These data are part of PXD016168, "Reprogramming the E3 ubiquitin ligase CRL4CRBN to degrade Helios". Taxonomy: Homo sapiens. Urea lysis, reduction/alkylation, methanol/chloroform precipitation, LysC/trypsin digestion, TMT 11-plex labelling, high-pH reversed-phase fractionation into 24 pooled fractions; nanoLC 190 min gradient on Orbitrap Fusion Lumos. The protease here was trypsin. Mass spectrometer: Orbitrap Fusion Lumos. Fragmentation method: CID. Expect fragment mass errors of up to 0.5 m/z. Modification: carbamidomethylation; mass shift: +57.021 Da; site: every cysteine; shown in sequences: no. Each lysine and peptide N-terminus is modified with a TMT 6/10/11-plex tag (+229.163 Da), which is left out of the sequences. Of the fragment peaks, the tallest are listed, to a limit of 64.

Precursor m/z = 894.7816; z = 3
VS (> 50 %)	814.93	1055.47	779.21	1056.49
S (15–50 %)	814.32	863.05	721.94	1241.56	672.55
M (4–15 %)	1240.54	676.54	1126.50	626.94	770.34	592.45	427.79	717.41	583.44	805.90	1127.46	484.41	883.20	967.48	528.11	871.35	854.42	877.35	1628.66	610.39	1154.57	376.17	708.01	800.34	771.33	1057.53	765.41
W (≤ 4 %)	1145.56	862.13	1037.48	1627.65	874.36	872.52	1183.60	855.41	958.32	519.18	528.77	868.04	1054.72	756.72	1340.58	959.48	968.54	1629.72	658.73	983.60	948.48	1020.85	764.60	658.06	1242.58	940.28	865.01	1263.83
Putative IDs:
- SELSAHLSECVNAPSTCSFK, 99%
Mods: only the fixed ones; Matched intensity: 75%; Backbone bonds with an ion: 14 of 19; Protein match: TNF receptor-associated factor 3 (TRAF3, Q13114); Position in protein: 216-235; Taxon: Homo sapiens; Precursor neutral mass: 2681.323 Da
Fragment ions: [(376.17, "y1"), (427.79, "b6^2"), (583.44, "b9-H2O^2"), (592.45, "b9^2"), (610.39, "y3"), (672.55, "b10^2"), (717.41, "b5"), (721.94, "b11^2"), (770.34, "y4"), (771.33, "y4 iso1"), (779.21, "b12^2"), (814.32, "b13^2"), (814.93, "y12^2"), (863.05, "b14^2"), (871.35, "y5"), (872.52, "y5 iso1"), (958.32, "y6"), (967.48, "b7"), (968.54, "b7 iso1"), (983.60, "y15^2"), (1055.47, "y7"), (1056.49, "y7 iso1"), (1126.50, "y8"), (1127.46, "y8 iso1"), (1240.54, "y9"), (1627.65, "b13"), (1628.66, "y12"), (1629.72, "y12 iso1")]